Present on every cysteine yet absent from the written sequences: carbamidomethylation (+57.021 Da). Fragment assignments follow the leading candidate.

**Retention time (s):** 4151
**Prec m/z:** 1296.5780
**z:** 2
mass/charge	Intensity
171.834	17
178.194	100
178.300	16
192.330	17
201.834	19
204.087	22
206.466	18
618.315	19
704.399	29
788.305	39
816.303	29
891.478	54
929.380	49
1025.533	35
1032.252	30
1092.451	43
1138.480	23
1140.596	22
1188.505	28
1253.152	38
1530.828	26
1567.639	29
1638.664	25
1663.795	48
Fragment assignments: 1025.533 y10, 1663.795 y15, 816.303 b7, 929.380 b8, 1092.451 b9, 1567.639 b13, 1638.664 b14, 1138.480 b20(2+), 788.305 a7
Interpretation: SEMEMAHLYSLCDAAHAQTEVAK
P(correct): 0.90
Next best: n/a
Mods: only the fixed ones | Theoretical neutral mass: 2591.1454 Da | Precursor mass error: -1.5 ppm | Matched intensity: 41% | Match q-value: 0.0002 | Organism: Homo sapiens | Order not fixed by the main ion series: S1-H7, S10-D13, A15-E20, V21-K23

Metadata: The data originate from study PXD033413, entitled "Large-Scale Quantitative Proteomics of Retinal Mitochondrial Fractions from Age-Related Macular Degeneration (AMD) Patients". The sample was sourced from Homo sapiens. Recorded for this sample: material: retinal pigment epithelium, organelle-enriched fraction; clinical group: no AMD (Minnesota Grading System stage 1). The proteins had been digested by trypsin. Instrument for these spectra: Orbitrap Fusion Lumos.